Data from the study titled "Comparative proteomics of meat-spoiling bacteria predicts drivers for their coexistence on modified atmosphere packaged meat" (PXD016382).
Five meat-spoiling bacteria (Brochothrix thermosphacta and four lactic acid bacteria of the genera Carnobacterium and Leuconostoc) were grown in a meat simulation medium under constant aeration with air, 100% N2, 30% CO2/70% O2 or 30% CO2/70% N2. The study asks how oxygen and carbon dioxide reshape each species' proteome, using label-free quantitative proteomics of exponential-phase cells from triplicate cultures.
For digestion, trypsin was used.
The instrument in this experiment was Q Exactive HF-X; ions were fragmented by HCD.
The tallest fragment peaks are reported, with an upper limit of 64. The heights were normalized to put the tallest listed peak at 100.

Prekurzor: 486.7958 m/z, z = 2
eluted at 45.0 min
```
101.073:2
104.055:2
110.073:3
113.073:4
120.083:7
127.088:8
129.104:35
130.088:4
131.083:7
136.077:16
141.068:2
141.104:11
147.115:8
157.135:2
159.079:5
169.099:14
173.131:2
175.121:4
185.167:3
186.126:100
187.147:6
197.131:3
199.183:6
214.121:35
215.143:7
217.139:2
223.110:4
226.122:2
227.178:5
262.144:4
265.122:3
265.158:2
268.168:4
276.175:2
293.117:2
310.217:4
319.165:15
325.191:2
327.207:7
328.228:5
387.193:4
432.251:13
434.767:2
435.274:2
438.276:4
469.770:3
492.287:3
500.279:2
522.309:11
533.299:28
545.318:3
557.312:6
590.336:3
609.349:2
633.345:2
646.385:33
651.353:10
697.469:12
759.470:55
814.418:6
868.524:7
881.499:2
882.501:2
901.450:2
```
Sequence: NVIITLGDK - firm
Calculated monoisotopic mass: 971.5651 Da | Error: +12.2 ppm | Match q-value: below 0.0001
Peaks accounted for:
y(1) 147.115
y(2) 262.144
y(3) 319.165
y(4) 432.251
y(5) 533.299
y(6) 646.385
y(7) 759.470
b(2) 214.121
b(3) 327.207
y(1)-H2O 129.104
y(1)-NH3 130.088
a(2) 186.126
internal IT-CO 187.147
internal IT-H2O 197.131
internal II-CO 199.183
internal IT 215.143
internal II 227.178
internal IIT-H2O 310.217
internal IIT 328.228
internal TLGD 387.193